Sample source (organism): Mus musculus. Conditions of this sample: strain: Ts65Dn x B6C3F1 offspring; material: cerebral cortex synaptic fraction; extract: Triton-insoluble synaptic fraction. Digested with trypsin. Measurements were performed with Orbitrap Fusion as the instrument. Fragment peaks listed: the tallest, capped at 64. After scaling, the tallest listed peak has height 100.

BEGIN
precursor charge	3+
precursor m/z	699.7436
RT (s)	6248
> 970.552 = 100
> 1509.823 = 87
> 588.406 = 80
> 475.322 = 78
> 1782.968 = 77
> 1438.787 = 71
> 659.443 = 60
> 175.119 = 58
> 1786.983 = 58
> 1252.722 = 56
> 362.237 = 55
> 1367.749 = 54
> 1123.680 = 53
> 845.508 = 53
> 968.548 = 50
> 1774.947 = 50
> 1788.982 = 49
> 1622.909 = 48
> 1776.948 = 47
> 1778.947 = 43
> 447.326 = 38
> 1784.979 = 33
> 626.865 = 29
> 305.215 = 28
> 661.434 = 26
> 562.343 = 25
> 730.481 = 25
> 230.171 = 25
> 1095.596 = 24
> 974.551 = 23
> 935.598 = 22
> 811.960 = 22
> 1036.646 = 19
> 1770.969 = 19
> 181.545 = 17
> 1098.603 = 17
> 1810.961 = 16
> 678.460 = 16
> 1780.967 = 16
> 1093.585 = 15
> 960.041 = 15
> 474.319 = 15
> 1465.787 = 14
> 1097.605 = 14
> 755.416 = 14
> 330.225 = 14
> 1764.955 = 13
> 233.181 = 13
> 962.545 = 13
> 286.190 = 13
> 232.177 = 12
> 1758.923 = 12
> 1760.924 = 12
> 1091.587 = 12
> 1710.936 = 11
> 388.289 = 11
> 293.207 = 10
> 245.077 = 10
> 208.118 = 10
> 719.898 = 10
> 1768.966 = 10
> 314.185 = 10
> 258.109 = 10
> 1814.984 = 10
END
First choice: (tmtpro)-GILAADESTGSIAK(tmtpro)R
ID confidence: 0.99
Calculated mass: 2096.2087 Da | Measured neutral mass: 2096.209 Da
Fragment ions:
175.119	y1
245.077	int(DE)
258.109	int(AAD)
305.215	cleaved tag
362.237	b1
447.326	a2
475.322	b2
562.343	y8++
588.406	b3
626.865	y9++
659.443	b4
661.434	y3-NH3
678.460	y3
719.898	y11++
730.481	b5
755.416	y12++
811.960	y13++
845.508	b6
935.598	y6
974.551	b7
1036.646	y7
1123.680	y8
1252.722	y9
1367.749	y10
1438.787	y11
1509.823	y12
1622.909	y13